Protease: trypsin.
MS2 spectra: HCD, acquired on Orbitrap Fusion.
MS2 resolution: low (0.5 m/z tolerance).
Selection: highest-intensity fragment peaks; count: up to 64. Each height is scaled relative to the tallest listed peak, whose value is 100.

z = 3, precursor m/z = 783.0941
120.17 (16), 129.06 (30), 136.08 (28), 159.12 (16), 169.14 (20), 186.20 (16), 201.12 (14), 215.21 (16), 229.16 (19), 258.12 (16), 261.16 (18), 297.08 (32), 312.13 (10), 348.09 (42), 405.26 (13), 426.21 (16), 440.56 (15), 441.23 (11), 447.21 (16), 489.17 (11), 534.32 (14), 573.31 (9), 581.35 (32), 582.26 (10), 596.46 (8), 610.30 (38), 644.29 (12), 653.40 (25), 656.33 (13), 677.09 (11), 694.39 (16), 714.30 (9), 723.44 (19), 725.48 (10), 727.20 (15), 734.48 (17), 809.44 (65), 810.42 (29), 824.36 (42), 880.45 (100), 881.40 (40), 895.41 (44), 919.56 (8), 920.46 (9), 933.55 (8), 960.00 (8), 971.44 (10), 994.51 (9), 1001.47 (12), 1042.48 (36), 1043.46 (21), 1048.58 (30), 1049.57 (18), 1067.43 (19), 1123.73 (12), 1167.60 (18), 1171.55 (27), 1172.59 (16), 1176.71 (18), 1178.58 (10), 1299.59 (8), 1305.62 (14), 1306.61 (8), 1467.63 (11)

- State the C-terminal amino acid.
  K, that is, lysine.

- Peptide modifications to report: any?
  No modifications to list.

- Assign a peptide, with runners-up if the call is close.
  * RLPTIIDAPAQEFATIYVSGGK 99%

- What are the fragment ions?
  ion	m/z
imm F	120.17
a1 or y1-H2O	129.06
imm Y	136.08
y3	261.16
y4	348.09
b7 2+	405.26
b8 2+	441.23
y5	447.21
b9 2+	489.17
b5	581.35
b5 isotope	582.26
y6	610.30
b12-H2O 2+	644.29
b12 2+	653.40
b6	694.39
y7	723.44
y14-H2O 2+	725.48
b13 2+	727.20
y14 2+	734.48
b7	809.44
b7 isotope	810.42
y8	824.36
b8	880.45
b8 isotope	881.40
y9	895.41
y10	1042.48
y10 isotope	1043.46
b10	1048.58
b10 isotope	1049.57
y11	1171.55
y11 isotope	1172.59
b11	1176.71
y12	1299.59
b12	1305.62
b12 isotope	1306.61
y14	1467.63